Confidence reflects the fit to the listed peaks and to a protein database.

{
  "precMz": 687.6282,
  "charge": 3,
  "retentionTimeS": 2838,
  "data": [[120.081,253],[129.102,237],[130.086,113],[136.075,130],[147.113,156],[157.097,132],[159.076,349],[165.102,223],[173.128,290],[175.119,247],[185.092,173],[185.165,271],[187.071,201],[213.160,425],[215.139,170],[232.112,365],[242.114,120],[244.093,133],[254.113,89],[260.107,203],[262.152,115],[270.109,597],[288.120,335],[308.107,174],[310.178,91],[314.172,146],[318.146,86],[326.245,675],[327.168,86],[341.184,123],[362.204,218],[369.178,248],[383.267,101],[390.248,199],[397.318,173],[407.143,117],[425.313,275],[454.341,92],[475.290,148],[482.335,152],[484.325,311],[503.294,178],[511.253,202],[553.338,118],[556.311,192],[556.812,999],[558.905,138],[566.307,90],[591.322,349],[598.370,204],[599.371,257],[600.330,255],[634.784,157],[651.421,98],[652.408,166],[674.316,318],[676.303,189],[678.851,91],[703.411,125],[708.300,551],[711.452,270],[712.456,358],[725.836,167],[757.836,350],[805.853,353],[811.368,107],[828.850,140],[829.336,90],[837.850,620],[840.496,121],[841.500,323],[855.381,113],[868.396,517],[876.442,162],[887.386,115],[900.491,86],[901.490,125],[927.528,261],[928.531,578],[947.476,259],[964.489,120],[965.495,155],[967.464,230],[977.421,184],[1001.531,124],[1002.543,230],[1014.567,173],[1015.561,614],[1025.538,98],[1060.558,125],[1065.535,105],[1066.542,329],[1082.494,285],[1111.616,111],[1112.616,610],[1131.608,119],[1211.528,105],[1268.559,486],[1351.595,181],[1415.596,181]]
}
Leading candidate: DATVC(+57.02)VM(+15.99)GEDVGHYGGSYK
Assignment confidence: near certain
Could also be: -
Modified residues: carbamidomethylation on C5 and oxidation on M7; Formula: C86H129N23O32S2; Calculated mass: 2059.8615 Da; Mass error: +0.6 ppm; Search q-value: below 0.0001; Precursor neutral mass: 2059.863 Da; Order taken from the database: D1-A2, G15-S17
What each peak is: y(15)++ (837.850), b(3)-H2O (270.109), y(13)++ (708.300), y(8) (868.396), y(12) (1268.559), y(15)-CH4SO++ (805.853), y(14)++ (757.836), a(2) (159.076), b(3) (288.120), y(6) (674.316), y(10) (1082.494), b(4)-H2O (369.178), y(1)-H2O (129.102), y(9) (967.464), y(5) (511.253), b(2) (187.071), y(13)-CH4SO++ (676.303), y(13) (1415.596), y(13)-CH4SO (1351.595), y(14)-CH4SO++ (725.836), y(12)++ (634.784), y(1) (147.113), y(15)-H2O++ (828.850), Y immonium (136.075), C(+57.02)VM(+15.99) internal (407.143), y(16)++ (887.386), y(1)-NH3 (130.086), y(16)-CH4SO++ (855.381), y(7) (811.368), y(11) (1211.528), y(2) (310.178), y(15)-NH3++ (829.336)
Apparently also in the isolation window: FC(+57.02)TGGM(+15.99)SLGAISR/2 at m/z 686.82, with y(1) (175.119), y(2) (262.152), b(2) (308.107), y(5) (503.294), y(7) (703.411), y(10) (964.489), y(11) (1065.535)

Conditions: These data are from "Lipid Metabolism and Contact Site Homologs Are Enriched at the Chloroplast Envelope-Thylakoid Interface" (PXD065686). The sample was sourced from Lathyrus oleraceus. Experimental condition: material: chloroplast membrane fraction; extract: sucrose gradient membrane fraction, in-gel tryptic digest. For digestion, trypsin was used. Spectra from Orbitrap Eclipse.